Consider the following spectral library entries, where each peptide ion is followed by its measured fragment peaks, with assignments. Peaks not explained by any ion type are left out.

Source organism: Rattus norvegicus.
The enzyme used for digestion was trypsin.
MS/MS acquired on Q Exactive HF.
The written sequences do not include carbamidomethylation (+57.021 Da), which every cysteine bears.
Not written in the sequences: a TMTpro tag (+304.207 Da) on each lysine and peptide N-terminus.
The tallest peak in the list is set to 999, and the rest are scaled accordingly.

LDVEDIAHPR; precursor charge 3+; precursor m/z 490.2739
110.071: 506 immonium H
112.087: 14 immonium R-NH3
158.092: 20 y(1)-NH3+
175.119: 153 y(1)+
181.108: 25 int. AH-CO
201.123: 65 int. VE-CO
205.119: 70 y(3)++
209.103: 67 int. AH
227.066: 31 int. ED-H2O
229.118: 29 int. VE
235.119: 23 int. HP
240.637: 42 y(4)++
245.077: 39 int. ED
255.145: 135 y(2)-NH3+
272.172: 351 y(2)+
297.179: 19 y(5)++
305.214: 171 intact tag
322.187: 33 int. IAH
344.145: 18 int. DVE
390.304: 46 a(1)+
392.204: 27 y(3)-NH3+
409.231: 190 y(3)+
418.298: 210 b(1)+
437.214: 32 int. DIAH
463.241: 23 y(4)-NH3+
480.268: 490 y(4)+
533.325: 999 b(2)+
576.326: 14 y(5)-NH3+
593.352: 260 y(5)+
604.399: 52 a(3)+
632.394: 395 b(3)+
691.353: 34 y(6)-NH3+
708.379: 392 y(6)+
733.442: 17 a(4)+
761.436: 109 b(4)+
819.408: 101 y(7)-H2O+
837.420: 203 y(7)+
858.452: 24 b(5)-H2O+
876.463: 479 b(5)+
936.490: 25 y(8)+
989.547: 39 b(6)+
1051.515: 51 y(9)+
1060.584: 36 b(7)+
Reliability: high